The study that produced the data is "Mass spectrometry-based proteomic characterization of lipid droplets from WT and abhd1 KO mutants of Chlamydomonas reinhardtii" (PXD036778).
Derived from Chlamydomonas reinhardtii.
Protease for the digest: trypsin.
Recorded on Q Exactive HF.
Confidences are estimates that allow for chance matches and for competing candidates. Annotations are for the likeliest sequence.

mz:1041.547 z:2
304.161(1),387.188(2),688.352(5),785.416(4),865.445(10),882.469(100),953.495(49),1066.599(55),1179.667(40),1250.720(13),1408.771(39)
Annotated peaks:
304.161  y2
387.188  b4
688.352  y6
785.416  y7
865.445  y8-NH3
882.469  y8
953.495  y9
1066.599  y10
1179.667  y11
1250.720  y12
1408.771  y14
Rank 1: VTADWTGTAILAPPGVVEER 0.99
Modifications: none; Cleavages seen: 10 of 19; Protein: Phospholipid/glycerol acyltransferase domain-containing protein (CHLRE_05g248150v5, A0A2K3DS05); Residues: 339-358; Precursor neutral mass: 2081.079 Da